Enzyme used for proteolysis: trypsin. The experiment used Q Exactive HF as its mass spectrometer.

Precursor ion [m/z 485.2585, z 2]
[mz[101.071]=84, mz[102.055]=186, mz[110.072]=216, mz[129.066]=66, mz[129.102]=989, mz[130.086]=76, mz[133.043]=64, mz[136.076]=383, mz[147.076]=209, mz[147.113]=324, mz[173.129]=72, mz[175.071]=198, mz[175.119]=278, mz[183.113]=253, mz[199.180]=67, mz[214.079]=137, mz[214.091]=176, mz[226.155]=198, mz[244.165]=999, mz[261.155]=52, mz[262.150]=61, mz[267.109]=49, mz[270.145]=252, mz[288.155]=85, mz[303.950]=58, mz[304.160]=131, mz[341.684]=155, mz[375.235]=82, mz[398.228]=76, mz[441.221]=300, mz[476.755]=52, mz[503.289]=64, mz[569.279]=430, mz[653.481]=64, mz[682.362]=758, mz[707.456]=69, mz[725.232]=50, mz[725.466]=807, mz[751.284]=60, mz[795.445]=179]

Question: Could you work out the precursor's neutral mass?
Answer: 968.502 Da; that is (m/z − 1.00728) times 2.

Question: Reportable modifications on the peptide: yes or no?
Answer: Nope.

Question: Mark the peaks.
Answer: 175.12 [y1] | 304.16 [y2] | 441.22 [y3] | 569.28 [y4] | 682.36 [y5] | 341.68 [y5 2+] | 795.45 [y6] | 398.23 [y6 2+] | 175.07 [b2] | 288.16 [b3] | 270.15 [b3-H2O] | 147.08 [a2] | 101.07 [immonium Q] | 102.06 [immonium E] | 110.07 [immonium H]

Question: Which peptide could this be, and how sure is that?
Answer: SSILQHER (90%)

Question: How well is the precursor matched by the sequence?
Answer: Error in ppm: -1.5 (calculated m/z 485.2592).

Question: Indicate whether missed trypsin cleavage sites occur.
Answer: Count: 0.